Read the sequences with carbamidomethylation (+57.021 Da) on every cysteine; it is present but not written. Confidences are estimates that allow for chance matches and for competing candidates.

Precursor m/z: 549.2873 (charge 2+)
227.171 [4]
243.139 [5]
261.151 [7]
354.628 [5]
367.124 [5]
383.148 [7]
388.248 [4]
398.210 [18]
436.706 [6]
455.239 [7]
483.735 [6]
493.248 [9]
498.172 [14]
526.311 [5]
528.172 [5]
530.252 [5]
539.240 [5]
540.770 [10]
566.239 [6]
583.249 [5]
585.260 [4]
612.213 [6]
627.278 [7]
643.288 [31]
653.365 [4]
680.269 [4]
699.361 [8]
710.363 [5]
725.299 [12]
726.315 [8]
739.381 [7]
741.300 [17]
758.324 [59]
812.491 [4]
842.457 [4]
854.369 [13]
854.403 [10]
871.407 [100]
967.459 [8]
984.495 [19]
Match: LLLDNMHNK, probability 99%
Calculated mass: 1096.5699 Da | Precursor error: -9.0 ppm | Matched intensity: 67% | Cleavages seen: 6 of 8 | Organism: Mus musculus | Precursor neutral mass: 1096.560 Da | Residues whose order the peaks leave open: N5-M6, N8-K9
Interpreted peaks:
227.171 [4] b2
243.139 [5] unassigned
261.151 [7] y2
354.628 [5] unassigned
367.124 [5] unassigned
383.148 [7] int(NMH)
388.248 [4] unassigned
398.210 [18] y3
436.706 [6] unassigned
455.239 [7] unassigned
483.735 [6] y8-H2O++
493.248 [9] unassigned
498.172 [14] int(DNMH)
526.311 [5] unassigned
528.172 [5] unassigned
530.252 [5] unassigned
539.240 [5] unassigned
540.770 [10] p-NH3++
566.239 [6] unassigned
583.249 [5] unassigned
585.260 [4] unassigned
612.213 [6] unassigned
627.278 [7] unassigned
643.288 [31] y5
653.365 [4] unassigned
680.269 [4] unassigned
699.361 [8] unassigned
710.363 [5] unassigned
725.299 [12] unassigned
726.315 [8] unassigned
739.381 [7] unassigned
741.300 [17] y6-NH3
758.324 [59] y6
812.491 [4] unassigned
842.457 [4] unassigned
854.369 [13] y7-NH3
854.403 [10] unassigned
871.407 [100] y7
967.459 [8] y8-NH3
984.495 [19] y8

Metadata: Sample species: Mus musculus. Experimental condition: material: sperm from caudal epididymis; time: 8 weeks old; multiplexed genotypes: Tmem232 knockout and wild type. Proteolysis was carried out with trypsin. Mass spectrometer: timsTOF Pro. Processing: isotope clusters collapsed and converted to charge 1; other peaks left as measured.